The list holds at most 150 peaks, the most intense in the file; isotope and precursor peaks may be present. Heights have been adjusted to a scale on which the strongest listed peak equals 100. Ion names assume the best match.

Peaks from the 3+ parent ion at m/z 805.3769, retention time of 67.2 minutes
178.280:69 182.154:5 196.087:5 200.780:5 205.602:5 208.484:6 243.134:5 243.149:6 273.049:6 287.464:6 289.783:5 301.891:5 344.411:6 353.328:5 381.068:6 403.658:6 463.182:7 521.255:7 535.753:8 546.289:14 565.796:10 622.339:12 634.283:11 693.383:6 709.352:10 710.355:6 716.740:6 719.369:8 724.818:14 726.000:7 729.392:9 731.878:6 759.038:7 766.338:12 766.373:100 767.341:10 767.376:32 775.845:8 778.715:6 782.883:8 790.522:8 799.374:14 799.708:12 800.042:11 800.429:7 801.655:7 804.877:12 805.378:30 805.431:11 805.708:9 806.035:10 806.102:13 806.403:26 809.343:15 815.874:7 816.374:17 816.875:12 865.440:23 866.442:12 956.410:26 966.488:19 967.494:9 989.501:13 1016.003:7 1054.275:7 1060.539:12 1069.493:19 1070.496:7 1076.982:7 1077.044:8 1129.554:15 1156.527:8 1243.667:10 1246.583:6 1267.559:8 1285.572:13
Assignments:
y4	546.29
y5 +Y	709.35
y6 +G	766.37
y7 +V	865.44
y8 +T	966.49
y9 +Y	1129.55
b7	809.34
b8 +F	956.41
b9 +L	1069.49
b10 +S	1156.53
b11 +E	1285.57
b12(2+) +Y	724.82
b11-H2O	1267.56
b11-H2O(2+)	634.28
b13-H2O(2+)	766.34
b14-H2O(2+)	815.87
p-H2O(3+)	799.37
p(3+)	805.38
EL internal	243.13
DEAF internal	463.18
y5+i	710.36
y6+i	767.38
p-H2O(3+)+i	799.71
p-H2O(3+)+2i	800.04
p(3+)+i	805.71
p(3+)+2i	806.04
y7+i	866.44
y8+i	967.49
b9+i	1070.50
Candidate sequences:
1) ENLHDEAFLSEYTVGYEELR | firm
Modified residues: none
Calculated mass: 2413.1074 Da
Mass error: +0.6 ppm
Explained intensity: 52%
Residues the ladder does not order: E1-A7, E17-R20

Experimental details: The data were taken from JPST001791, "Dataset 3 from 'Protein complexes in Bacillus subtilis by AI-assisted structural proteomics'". Material from Bacillus subtilis subsp. subtilis str. 168 was analysed. Enzyme: trypsin. Acquisition was done on Orbitrap Fusion Lumos.